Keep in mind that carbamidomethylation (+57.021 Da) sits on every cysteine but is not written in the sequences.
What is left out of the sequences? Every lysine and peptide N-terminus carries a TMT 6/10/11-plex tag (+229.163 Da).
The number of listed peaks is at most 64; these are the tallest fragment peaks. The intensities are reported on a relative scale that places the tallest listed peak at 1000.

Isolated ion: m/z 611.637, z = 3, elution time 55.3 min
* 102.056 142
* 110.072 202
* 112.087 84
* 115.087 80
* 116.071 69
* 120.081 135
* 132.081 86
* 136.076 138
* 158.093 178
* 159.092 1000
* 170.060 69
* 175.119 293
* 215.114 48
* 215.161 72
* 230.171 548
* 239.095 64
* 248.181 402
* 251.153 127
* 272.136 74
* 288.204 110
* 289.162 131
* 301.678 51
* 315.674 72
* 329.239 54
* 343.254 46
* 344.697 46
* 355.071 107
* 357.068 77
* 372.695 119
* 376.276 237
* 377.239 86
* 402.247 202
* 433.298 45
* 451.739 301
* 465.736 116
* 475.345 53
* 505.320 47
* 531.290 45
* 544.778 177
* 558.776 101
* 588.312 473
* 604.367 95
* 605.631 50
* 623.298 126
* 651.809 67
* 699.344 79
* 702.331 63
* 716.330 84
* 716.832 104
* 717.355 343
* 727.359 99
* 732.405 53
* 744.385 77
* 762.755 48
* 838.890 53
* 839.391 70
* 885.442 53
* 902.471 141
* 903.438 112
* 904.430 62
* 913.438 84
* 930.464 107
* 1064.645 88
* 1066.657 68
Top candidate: RDEGGWWEGELGGR 99%
Bonds covered: 10 of 13
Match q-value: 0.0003
Protein's organism: Oreochromis niloticus
Precursor neutral mass: 1831.889 Da
Order taken from the database: R1-D2
Identified fragments: [(102.06, "immonium E"), (112.09, "immonium R-NH3"), (158.09, "y1-NH3+"), (159.09, "immonium W"), (175.12, "y1+"), (215.11, "y2-NH3+"), (230.17, "intact tag"), (251.15, "b2++"), (272.14, "y3-NH3+"), (289.16, "y3+"), (315.67, "b3++"), (372.70, "b5++"), (402.25, "y4+"), (465.74, "b6++"), (531.29, "y5+"), (558.78, "b7++"), (588.31, "y6+"), (605.63, "parent-H2O+++"), (623.30, "b8++"), (651.81, "b9++"), (699.34, "y7-H2O+"), (716.33, "b10++"), (716.83, "b10++ 13C"), (717.36, "y7+"), (727.36, "b5-NH3+"), (744.39, "b5+"), (902.47, "a6+"), (903.44, "y8+"), (913.44, "b6-NH3+"), (930.46, "b6+")]

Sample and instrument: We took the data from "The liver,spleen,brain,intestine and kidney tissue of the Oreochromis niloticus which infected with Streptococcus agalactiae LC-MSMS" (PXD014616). Sample origin: Oreochromis niloticus niloticus. Sample conditions: fraction: 5. Peptides were generated by digestion with trypsin. Data were collected with HCD fragmentation on Q Exactive.